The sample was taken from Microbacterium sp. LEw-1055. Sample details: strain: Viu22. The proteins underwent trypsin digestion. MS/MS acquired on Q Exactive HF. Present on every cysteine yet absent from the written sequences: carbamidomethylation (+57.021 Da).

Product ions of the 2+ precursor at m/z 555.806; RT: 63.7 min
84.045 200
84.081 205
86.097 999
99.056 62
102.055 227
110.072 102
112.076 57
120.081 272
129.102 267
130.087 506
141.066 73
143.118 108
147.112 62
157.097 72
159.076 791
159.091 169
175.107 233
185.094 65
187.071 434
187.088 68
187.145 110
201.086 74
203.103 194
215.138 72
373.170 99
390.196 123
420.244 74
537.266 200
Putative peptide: TTIDFITATK
Confidence in the match: 90%
Chemical formula: C50H83N11O17; Calculated mass: 1109.5968 Da; Cleavages seen: 3 of 9; Measured neutral mass: 1109.597 Da
Interpreted peaks: 84.081 -> K-NH3 immonium; 86.097 -> L/I immonium; 120.081 -> F immonium; 129.102 -> y(1)-H2O; 130.087 -> y(1)-NH3; 147.112 -> y(1); 175.107 -> a(2); 185.094 -> b(2)-H2O; 187.145 -> internal TI-CO; 203.103 -> b(2); 215.138 -> internal TI; 420.244 -> y(4)